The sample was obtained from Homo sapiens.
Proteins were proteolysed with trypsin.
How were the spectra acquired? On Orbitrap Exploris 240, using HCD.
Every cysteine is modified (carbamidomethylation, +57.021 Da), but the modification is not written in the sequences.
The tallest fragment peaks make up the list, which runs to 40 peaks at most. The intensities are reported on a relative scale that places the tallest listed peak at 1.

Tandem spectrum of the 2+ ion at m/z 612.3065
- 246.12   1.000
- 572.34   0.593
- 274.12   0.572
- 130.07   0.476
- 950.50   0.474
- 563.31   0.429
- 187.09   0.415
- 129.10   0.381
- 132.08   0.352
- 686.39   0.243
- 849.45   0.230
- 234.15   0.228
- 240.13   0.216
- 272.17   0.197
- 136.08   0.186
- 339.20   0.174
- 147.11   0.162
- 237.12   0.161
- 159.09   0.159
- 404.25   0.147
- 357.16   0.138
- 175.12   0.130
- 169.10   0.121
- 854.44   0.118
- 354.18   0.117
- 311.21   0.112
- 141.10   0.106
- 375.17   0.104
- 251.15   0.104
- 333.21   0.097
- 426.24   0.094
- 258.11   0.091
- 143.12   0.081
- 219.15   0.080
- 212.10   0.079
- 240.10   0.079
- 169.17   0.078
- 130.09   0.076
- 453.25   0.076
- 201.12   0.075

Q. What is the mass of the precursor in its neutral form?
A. First m/z − 1.00728, then × 2: 1222.598 Da.

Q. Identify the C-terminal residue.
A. K, that is, lysine.

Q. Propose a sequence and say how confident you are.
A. SWTYNPAAVSK
Certainty: 99%

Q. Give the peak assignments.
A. {"129.10": "y1-H2O", "130.09": "y1-NH3", "136.08": "imm Y", "141.10": "int(PA-CO)", "147.11": "y1", "159.09": "imm W", "169.10": "int(PA)", "212.10": "int(NP)", "234.15": "y2", "240.13": "int(PAA)", "246.12": "a2", "274.12": "b2", "333.21": "y3", "339.20": "int(PAAV)", "354.18": "int(NPAA)", "357.16": "b3-H2O", "375.17": "b3", "404.25": "y4", "572.34": "y6", "686.39": "y7", "849.45": "y8", "950.50": "y9"}

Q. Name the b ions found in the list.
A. b2 and b3.

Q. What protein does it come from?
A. E3 ubiquitin-protein ligase MIB1 (MIB1, Q86YT6), residues 389 to 399.

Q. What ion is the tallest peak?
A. The peak at m/z 246.12 belongs to a2, i.e. the first 2 residues (SW), charge 1+, minus CO.

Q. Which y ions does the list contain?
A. y1, y2, y3, y4, y6, y7, y8 and y9.